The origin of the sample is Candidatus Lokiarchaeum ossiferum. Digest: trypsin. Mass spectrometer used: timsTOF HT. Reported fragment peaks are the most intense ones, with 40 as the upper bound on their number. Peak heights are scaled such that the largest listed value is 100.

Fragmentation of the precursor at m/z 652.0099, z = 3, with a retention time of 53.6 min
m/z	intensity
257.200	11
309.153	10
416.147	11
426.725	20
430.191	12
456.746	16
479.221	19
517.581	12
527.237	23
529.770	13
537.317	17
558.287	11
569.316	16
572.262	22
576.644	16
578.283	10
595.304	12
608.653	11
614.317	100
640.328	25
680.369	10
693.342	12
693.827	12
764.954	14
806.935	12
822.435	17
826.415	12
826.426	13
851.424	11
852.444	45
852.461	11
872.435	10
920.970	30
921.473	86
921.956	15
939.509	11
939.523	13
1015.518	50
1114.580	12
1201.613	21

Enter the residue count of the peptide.
Peptide length = 17 residues.

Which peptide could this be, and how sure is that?
1. IPDSNLISVYSLDFDKK - 0.99

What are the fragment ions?
y16+++ (614.32), y8+ (1015.52), y7+ (852.44), y16++ (920.97), b6+ (640.33), b5+ (527.24), y10+ (1201.61), y7++ (426.73), b8-H2O+ (822.44), y9+ (1114.58), DSNL internal (430.19), b9+ (939.51), y15++ (872.44)